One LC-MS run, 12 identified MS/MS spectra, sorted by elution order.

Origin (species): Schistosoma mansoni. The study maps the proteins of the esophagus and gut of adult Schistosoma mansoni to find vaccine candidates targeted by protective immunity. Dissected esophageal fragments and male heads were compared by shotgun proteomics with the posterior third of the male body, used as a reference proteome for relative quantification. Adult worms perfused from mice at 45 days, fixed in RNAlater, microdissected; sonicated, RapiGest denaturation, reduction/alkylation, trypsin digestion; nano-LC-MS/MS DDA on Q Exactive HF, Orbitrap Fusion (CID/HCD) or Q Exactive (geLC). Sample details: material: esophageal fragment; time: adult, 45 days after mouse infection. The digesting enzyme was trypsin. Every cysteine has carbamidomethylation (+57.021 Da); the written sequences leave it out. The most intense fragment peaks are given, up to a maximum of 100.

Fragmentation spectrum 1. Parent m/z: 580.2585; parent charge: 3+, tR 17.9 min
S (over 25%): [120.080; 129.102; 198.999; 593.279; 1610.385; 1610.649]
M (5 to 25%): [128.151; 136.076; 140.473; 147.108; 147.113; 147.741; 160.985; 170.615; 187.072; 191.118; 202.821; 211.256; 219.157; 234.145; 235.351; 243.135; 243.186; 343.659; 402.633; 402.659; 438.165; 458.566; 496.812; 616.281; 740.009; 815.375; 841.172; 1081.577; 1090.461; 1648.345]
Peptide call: KNDSVEGEDATTEESK
Conf.: probable
Calculated mass: 1737.7541 Da
Backbone bonds with an ion: 4 of 15
From protein: Lupus la ribonucleoprotein, putative (C4QIH2)
Residues whose order the peaks leave open: N2-T11, T12-E14
Fragment matches:
* 129.102 = y1-H2O
* 147.113 = y1
* 234.145 = y2
* 593.279 = y5
* 1610.649 = y15

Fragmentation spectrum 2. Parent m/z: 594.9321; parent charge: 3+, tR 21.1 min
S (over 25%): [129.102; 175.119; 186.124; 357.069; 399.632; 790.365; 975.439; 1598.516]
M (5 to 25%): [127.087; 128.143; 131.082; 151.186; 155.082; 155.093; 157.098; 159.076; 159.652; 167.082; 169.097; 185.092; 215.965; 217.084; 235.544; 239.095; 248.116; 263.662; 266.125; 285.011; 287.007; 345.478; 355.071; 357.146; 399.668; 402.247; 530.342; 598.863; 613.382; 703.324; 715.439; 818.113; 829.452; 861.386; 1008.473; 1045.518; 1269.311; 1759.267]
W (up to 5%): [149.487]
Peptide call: TGPSSEDTDDTM[Oxidation]KNLR
Conf.: probable
Calculated mass: 1781.7738 Da
Backbone bonds with an ion: 5 of 15
From protein: Putative synapsin (A0A3Q0KL50)
Residues whose order the peaks leave open: T1-G2, P3-T8, D9-M12, N14-L15
Fragment matches:
* 131.082 = a2
* 159.076 = b2
* 175.119 = y1
* 402.247 = y3
* 530.342 = y4
* 613.382 = y5-CH4SO
* 829.452 = y7-CH4SO
* 1008.473 = y8

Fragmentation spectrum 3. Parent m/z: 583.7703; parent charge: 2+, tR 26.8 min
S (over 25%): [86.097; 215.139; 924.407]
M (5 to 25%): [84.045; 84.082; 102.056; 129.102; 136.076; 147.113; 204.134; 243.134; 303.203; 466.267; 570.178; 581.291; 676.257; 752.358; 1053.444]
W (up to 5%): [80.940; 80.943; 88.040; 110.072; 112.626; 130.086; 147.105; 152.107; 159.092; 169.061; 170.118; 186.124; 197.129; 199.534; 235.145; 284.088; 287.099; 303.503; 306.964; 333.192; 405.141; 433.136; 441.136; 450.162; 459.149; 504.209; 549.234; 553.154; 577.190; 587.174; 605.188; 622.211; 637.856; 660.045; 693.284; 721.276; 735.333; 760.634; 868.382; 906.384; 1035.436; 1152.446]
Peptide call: LEGDGNDYVGK
Conf.: secure
Calculated mass: 1165.5251 Da
Backbone bonds with an ion: 8 of 10
Residues whose order the peaks leave open: G3-D4, G5-N6
Fragment matches:
* 84.045 = E-H2O immonium
* 84.082 = K-NH3 immonium
* 86.097 = L/I immonium
* 88.040 = D immonium
* 102.056 = E immonium
* 129.102 = y1-H2O
* 130.086 = y1-NH3
* 136.076 = Y immonium
* 147.113 = y1
* 186.124 = y2-H2O
* 204.134 = y2
* 215.139 = a2
* 243.134 = b2
* 287.099 = internal DGN
* 303.203 = y3
* 450.162 = internal GNDY
* 466.267 = y4
* 581.291 = y5
* 735.333 = y7-NH3
* 752.358 = y7
* 924.407 = y9
* 1035.436 = y10-H2O
* 1053.444 = y10

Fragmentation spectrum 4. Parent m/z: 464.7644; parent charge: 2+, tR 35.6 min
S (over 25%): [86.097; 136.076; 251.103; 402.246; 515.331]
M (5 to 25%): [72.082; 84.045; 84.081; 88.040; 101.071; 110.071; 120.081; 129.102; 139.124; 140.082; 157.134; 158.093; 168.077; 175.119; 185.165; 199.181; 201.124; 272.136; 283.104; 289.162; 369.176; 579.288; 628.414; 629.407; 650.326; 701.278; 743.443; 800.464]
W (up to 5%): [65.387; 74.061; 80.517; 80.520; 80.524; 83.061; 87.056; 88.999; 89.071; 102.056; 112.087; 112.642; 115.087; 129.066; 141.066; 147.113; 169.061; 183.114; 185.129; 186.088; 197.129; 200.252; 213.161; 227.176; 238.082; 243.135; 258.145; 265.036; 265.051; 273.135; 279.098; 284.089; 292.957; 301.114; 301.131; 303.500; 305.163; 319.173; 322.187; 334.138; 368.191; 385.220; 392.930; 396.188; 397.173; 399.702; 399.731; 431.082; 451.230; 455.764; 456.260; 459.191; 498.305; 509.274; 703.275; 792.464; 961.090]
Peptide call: QGDILLNR
Conf.: secure
Calculated mass: 927.5138 Da
Backbone bonds with an ion: 7 of 7
From protein: 26S proteasome non-ATPase regulatory subunit 6 (G4VGE8)
Residues whose order the peaks leave open: none
Fragment matches:
* 84.045 = Q-NH3 immonium
* 86.097 = L/I immonium
* 87.056 = N immonium
* 88.040 = D immonium
* 101.071 = a1
* 112.087 = R-NH3 immonium
* 158.093 = a2
* 168.077 = b2-H2O
* 169.061 = b2-NH3
* 175.119 = y1
* 186.088 = b2
* 199.181 = internal IL-CO
* 227.176 = internal IL
* 272.136 = y2-NH3
* 283.104 = b3-H2O
* 284.089 = b3-NH3
* 289.162 = y2
* 301.114 = b3
* 385.220 = y3-NH3
* 396.188 = b4-H2O
* 397.173 = b4-NH3
* 402.246 = y3
* 455.764 = p-H2O(2+)
* 498.305 = y4-NH3
* 509.274 = b5-H2O
* 515.331 = y4
* 628.414 = y5
* 743.443 = y6
* 800.464 = y7

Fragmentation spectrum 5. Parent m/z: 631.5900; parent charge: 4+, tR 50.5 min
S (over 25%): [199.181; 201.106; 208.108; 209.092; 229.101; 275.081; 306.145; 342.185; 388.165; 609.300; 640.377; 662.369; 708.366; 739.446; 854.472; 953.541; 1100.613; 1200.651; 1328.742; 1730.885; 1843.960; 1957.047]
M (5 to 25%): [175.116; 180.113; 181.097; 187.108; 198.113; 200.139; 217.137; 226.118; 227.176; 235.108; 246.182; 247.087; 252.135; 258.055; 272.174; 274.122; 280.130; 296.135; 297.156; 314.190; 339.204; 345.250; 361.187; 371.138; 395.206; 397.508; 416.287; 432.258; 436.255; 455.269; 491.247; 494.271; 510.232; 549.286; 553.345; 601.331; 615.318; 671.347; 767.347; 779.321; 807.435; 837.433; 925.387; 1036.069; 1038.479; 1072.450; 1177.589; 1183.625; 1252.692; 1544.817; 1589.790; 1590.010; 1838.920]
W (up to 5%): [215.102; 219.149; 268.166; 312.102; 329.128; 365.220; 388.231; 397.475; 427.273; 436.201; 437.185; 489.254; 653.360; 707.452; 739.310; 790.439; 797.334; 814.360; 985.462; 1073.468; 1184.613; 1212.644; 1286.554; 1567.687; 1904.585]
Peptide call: QPPMIILGETDKPIYRPGENVR
Conf.: secure
Calculated mass: 2522.3315 Da
Backbone bonds with an ion: 11 of 21
From protein: Putative macroglobulin/complement (A0A3Q0KJ08)
Residues whose order the peaks leave open: Q1-P2, P3-I5, T10-D11, P13-R16, P17-E19, N20-V21
Fragment matches:
* 175.116 = y1
* 208.108 = b2-H2O
* 209.092 = b2-NH3
* 226.118 = b2
* 306.145 = b3-NH3
* 342.185 = internal PMI
* 388.231 = y3
* 436.201 = b4-H2O
* 437.185 = b4-NH3
* 455.269 = internal PMII
* 549.286 = b5-H2O
* 662.369 = b6-H2O
* 671.347 = y6
* 837.433 = y14(2+)
* 1177.589 = b11-H2O
* 1183.625 = y10-NH3
* 1200.651 = y10
* 1328.742 = y11
* 1544.817 = y13
* 1730.885 = y15
* 1843.960 = y16
* 1957.047 = y17
Likely also present: NCIIWGNHSNTQFVDVSHAVVK, 4+, precursor 632.06. Ions: y2 246.182, b2 275.081, y3 345.250, b3 388.165, y4 416.287, y5 553.345, y6 640.377, y7 739.446, y8 854.472, y9 953.541, y10 1100.613, y17 1838.920

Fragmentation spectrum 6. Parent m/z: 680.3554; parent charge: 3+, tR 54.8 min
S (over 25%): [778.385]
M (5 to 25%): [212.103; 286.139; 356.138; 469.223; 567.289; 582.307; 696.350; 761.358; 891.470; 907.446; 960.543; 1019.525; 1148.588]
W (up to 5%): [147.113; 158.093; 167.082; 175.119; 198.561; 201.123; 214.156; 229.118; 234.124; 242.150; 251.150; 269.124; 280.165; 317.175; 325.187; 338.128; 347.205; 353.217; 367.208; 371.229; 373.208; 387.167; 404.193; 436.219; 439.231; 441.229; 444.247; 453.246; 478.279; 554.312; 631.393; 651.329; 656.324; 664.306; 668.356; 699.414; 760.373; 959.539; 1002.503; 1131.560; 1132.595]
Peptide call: SMHLLNPNLQIPNGYATR
Conf.: secure
Calculated mass: 2038.0418 Da
Backbone bonds with an ion: 11 of 17
From protein: Uncharacterized protein (A0A3Q0KHR9)
Residues whose order the peaks leave open: S1-H3, P7-N8, P12-N13, G14-Y15, A16-T17
Fragment matches:
* 158.093 = y1-NH3
* 175.119 = y1
* 212.103 = internal NP
* 214.156 = internal LQ-CO
* 242.150 = internal LQ
* 251.150 = internal HL
* 269.124 = internal PNG
* 325.187 = internal LNP
* 338.128 = b3-H2O
* 347.205 = y3
* 356.138 = b3
* 439.231 = internal LNPN
* 441.229 = a4
* 453.246 = internal PNLQ
* 469.223 = b4
* 478.279 = internal HLLN
* 554.312 = a5
* 567.289 = y5
* 582.307 = b5
* 664.306 = y6-NH3
* 668.356 = a6
* 696.350 = b6
* 760.373 = y7-H2O
* 761.358 = y7-NH3
* 778.385 = y7
* 891.470 = y8
* 907.446 = b8
* 1019.525 = y9
* 1131.560 = b10-NH3
* 1148.588 = b10

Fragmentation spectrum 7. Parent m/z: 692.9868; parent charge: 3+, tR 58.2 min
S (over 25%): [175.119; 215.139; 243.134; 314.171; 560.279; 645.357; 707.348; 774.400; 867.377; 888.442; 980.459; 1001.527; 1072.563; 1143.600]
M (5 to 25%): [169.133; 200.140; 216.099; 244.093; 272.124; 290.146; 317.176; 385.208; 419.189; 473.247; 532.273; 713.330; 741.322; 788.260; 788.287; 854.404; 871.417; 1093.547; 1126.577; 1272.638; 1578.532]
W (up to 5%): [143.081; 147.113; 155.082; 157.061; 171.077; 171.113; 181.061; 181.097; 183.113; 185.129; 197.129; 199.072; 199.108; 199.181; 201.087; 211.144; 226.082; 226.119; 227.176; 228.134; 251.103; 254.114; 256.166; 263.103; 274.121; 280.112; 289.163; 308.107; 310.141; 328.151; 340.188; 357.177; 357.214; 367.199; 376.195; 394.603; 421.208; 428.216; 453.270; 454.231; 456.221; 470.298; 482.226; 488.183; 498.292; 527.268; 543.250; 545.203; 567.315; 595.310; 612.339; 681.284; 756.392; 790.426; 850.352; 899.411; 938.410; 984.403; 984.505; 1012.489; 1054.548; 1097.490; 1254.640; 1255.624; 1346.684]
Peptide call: NEPTECGPVLLCFSPSNR
Conf.: secure
Calculated mass: 2075.9405 Da
Backbone bonds with an ion: 12 of 17
From protein: TIR domain-containing protein (A0A5K4F3K7)
Residues whose order the peaks leave open: N1-E2, P3-C6, P8-V9
Fragment matches:
* 175.119 = y1
* 216.099 = a2
* 226.082 = b2-H2O
* 244.093 = b2
* 254.114 = internal SPS-H2O
* 272.124 = internal SPS
* 289.163 = y2
* 310.141 = internal EPT-H2O
* 328.151 = internal EPT
* 376.195 = y3
* 456.221 = y4-NH3
* 473.247 = y4
* 482.226 = y8-NH3(2+)
* 488.183 = internal PTEC
* 543.250 = y5-NH3
* 545.203 = internal PTECG
* 560.279 = y5
* 707.348 = y6
* 788.287 = b7
* 850.352 = y7-NH3
* 867.377 = y7
* 980.459 = y8
* 984.403 = b9
* 1093.547 = y9
* 1097.490 = b10
* 1272.638 = y11-NH3
* 1346.684 = y12

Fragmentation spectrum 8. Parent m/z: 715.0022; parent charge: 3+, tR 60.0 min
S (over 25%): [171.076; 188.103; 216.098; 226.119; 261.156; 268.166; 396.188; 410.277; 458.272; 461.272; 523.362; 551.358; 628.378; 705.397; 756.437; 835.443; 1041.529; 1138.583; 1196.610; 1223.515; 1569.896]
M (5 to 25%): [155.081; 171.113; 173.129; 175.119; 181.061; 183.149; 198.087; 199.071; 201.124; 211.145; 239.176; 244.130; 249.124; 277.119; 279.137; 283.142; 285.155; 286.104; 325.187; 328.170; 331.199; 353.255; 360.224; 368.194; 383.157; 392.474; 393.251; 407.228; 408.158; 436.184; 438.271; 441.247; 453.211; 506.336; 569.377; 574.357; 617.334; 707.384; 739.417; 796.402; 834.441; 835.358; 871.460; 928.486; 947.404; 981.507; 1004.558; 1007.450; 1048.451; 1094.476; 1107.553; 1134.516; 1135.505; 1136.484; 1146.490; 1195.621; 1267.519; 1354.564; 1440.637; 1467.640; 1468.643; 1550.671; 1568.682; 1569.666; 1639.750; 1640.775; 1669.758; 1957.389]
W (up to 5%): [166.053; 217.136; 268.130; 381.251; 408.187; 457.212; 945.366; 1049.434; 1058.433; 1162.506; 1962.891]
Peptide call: NTSSDGDRESLFEMLTVNK
Conf.: secure
Calculated mass: 2141.9899 Da
Backbone bonds with an ion: 8 of 18
From protein: Fascin, putative (C4QKQ7)
Residues whose order the peaks leave open: N1-T2, S3-L11, N18-K19
Fragment matches:
* 188.103 = a2
* 198.087 = b2-H2O
* 199.071 = b2-NH3
* 216.098 = b2
* 244.130 = y2-NH3
* 261.156 = y2
* 286.104 = b3-NH3
* 360.224 = y3
* 408.158 = internal FEM
* 461.272 = y4
* 574.357 = y5
* 705.397 = y6
* 834.441 = y7
* 981.507 = y8
* 1162.506 = b11

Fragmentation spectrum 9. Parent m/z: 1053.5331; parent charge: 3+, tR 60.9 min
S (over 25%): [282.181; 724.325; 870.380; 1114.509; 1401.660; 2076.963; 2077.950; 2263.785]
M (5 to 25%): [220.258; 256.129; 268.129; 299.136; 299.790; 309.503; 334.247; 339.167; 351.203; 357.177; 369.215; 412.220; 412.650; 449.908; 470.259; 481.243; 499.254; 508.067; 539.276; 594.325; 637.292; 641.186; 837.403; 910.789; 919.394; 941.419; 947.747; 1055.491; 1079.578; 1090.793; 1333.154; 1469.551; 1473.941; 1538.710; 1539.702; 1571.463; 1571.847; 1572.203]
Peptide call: STPAISPNSLIPVDEVHSTVYNISSSSNSR
Conf.: probable
Calculated mass: 3157.5528 Da
Backbone bonds with an ion: 10 of 29
From protein: Large ribosomal subunit protein eL6 (A0A5K4FBP0)
Residues whose order the peaks leave open: S1-A4, S6-I11, P12-V13, D14-V16, S18-V20, Y21-N22, S25-R30
Fragment matches:
* 268.129 = b3-H2O
* 282.181 = internal PAI
* 299.136 = internal SPN
* 339.167 = b4-H2O
* 357.177 = b4
* 369.215 = internal PAIS
* 412.220 = internal ISPN
* 470.259 = b5
* 539.276 = b6-H2O
* 637.292 = y6
* 724.325 = y7
* 837.403 = y8
* 941.419 = y17(2+)
* 1114.509 = y10
* 1401.660 = y13
* 1538.710 = y14
* 1539.702 = y14 iso1
* 2077.950 = y19

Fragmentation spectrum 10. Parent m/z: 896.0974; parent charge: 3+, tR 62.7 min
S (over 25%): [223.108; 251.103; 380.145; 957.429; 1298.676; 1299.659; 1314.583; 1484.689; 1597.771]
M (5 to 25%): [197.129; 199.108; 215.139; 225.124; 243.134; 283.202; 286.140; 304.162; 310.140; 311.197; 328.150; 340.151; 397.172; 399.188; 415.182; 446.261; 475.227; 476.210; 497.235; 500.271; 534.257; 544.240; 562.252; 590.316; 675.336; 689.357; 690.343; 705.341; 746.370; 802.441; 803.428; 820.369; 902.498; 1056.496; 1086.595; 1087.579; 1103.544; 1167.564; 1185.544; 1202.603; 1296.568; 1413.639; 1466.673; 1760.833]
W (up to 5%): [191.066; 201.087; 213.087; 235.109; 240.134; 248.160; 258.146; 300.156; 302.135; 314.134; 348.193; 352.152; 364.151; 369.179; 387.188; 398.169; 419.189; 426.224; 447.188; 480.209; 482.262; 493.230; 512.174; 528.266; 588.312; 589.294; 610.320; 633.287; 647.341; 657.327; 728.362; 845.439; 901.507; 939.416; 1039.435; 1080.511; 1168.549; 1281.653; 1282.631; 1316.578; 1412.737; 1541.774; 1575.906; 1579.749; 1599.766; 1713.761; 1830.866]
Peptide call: EIDGLPTEAYIAVEEVHDDGSPTTK
Conf.: secure
Calculated mass: 2685.2657 Da
Backbone bonds with an ion: 16 of 24
Residues whose order the peaks leave open: E1-I2, D3-G4, P6-A9, G20-S21, P22-T23, T24-K25
Fragment matches:
* 215.139 = a2
* 225.124 = b2-H2O
* 243.134 = b2
* 248.160 = y2
* 258.146 = y5-H2O(2+)
* 286.140 = internal IDG
* 300.156 = internal AVE
* 302.135 = internal TEA
* 310.140 = internal PTE-H2O
* 328.150 = internal PTE
* 340.151 = b3-H2O
* 348.193 = internal AYI
* 364.151 = internal EAY
* 387.188 = a4
* 397.172 = b4-H2O
* 399.188 = internal PTEA
* 415.182 = b4
* 446.261 = y4
* 500.271 = a5
* 528.266 = b5
* 562.252 = internal PTEAY
* 590.316 = y6
* 675.336 = internal PTEAYI
* 705.341 = y7
* 820.369 = y8
* 939.416 = y9-H2O
* 957.429 = y9
* 1056.496 = y10
* 1185.544 = y11
* 1202.603 = b11
* 1296.568 = y12-H2O
* 1314.583 = y12
* 1413.639 = y13
* 1466.673 = y14-H2O
* 1484.689 = y14
* 1579.749 = y15-H2O
* 1597.771 = y15
* 1760.833 = y16

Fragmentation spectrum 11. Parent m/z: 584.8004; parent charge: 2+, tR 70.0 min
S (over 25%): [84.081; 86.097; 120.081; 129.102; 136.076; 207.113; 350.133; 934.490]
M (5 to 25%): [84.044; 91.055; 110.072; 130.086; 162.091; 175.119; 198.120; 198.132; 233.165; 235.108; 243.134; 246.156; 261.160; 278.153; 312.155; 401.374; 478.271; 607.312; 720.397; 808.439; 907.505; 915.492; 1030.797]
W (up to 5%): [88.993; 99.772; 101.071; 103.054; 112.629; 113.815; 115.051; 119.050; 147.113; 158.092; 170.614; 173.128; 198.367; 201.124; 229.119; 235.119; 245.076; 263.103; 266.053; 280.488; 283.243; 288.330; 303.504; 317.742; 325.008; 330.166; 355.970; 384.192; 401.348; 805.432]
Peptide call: SFDVLESLMK
Conf.: secure
Calculated mass: 1167.5846 Da
Backbone bonds with an ion: 7 of 9
From protein: Hepatocyte growth factor-regulated tyrosine kinase substrate (A0A3Q0KJA8)
Residues whose order the peaks leave open: S1-F2, S7-L8
Fragment matches:
* 84.044 = E-H2O immonium
* 84.081 = K-NH3 immonium
* 86.097 = L/I immonium
* 120.081 = F immonium
* 129.102 = y1-H2O
* 130.086 = y1-NH3
* 147.113 = y1
* 173.128 = internal SL-CO
* 201.124 = internal SL
* 207.113 = a2
* 235.108 = b2
* 243.134 = internal LE
* 263.103 = internal FD
* 278.153 = y2
* 312.155 = internal LES-H2O
* 330.166 = internal LES
* 350.133 = b3
* 478.271 = y4
* 607.312 = y5
* 720.397 = y6
* 934.490 = y8

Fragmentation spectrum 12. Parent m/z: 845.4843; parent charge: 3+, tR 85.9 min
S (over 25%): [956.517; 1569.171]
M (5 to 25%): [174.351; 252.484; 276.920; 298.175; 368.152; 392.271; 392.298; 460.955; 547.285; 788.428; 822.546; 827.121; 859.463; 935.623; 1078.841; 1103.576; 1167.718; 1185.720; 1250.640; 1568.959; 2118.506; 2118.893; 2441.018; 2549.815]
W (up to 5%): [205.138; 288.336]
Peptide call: LGLLKPSLIYSVFFPALQGNQTK
Conf.: probable
Calculated mass: 2533.4308 Da
Backbone bonds with an ion: 9 of 22
From protein: Tryptophan--tRNA ligase, cytoplasmic (G4VC69)
Residues whose order the peaks leave open: L1-L8, Y10-S11, L17-Q18, G19-K23
Fragment matches:
* 298.175 = internal PSL
* 547.285 = y5
* 788.428 = y7
* 822.546 = b8
* 859.463 = y8
* 935.623 = b9
* 956.517 = y9
* 1103.576 = y10
* 1167.718 = b11-H2O
* 1185.720 = b11
* 1250.640 = y11